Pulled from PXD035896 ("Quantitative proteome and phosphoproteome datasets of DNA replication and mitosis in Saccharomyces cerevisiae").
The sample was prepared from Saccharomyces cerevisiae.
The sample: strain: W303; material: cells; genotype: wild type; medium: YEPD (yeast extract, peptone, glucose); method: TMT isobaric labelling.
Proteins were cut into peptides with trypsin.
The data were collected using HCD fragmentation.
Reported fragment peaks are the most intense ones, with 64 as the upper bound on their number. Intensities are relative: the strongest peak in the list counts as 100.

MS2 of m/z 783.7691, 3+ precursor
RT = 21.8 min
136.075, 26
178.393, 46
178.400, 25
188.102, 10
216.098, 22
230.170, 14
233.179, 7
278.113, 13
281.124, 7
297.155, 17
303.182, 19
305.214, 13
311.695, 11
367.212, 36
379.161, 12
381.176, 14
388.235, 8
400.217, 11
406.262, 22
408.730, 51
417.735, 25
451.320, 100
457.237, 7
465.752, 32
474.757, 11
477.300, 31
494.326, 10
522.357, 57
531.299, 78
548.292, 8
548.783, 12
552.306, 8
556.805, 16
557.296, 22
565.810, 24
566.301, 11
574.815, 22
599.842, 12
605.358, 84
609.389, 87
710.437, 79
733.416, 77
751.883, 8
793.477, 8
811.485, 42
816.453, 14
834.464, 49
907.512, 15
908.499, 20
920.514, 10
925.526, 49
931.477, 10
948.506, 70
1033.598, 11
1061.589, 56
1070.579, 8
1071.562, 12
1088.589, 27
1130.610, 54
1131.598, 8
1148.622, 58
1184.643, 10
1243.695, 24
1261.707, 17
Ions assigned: 451.32 is y_1 +K[TMTpro], 522.36 is y_2 +A, 609.39 is y_3 +S, 710.44 is y_4 +T, 811.49 is y_5 +T, 925.53 is y_6 +N, 1088.59 is y_7 +Y, 406.26 is b_1 +[TMTpro]-T, 477.30 is b_2 +A, 605.36 is b_3 +Q, 733.42 is b_4 +Q, 834.46 is b_5 +T, 948.51 is b_6 +N, 1061.59 is b_7 +L, 1148.62 is b_8 +S, 1261.71 is b_9 +L, 793.48 is y_5-H2O, 907.51 is y_6-H2O, 908.50 is y_6-NH3, 1070.58 is y_7-H2O, 1071.56 is y_7-NH3, 1184.64 is y_8-NH3, 816.45 is b_5-H2O, 931.48 is b_6-NH3, 1130.61 is b_8-H2O, 1131.60 is b_8-NH3, 1243.70 is b_9-H2O, 920.51 is a_6, 1033.60 is a_7, 188.10 is internal TN-CO, 216.10 is internal TN, 278.11 is internal YN, 379.16 is internal YNT, 457.24 is internal QTNL, 136.08 is imm(Y), 305.21 is cleaved tag
Sequence: [TMTpro]-TAQQTNLSLYNTTSAK[TMTpro]
Confidence in the match: 99%
PTMs: a TMTpro tag on the N-terminus and a TMTpro tag on K16
Monoisotopic mass: 2348.2833 Da
Matched intensity: 68%
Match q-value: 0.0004
From protein: Transcriptional regulatory protein TOD6 (TOD6, P34219)
Neutral mass: 2348.285 Da
Residues the ladder does not order: none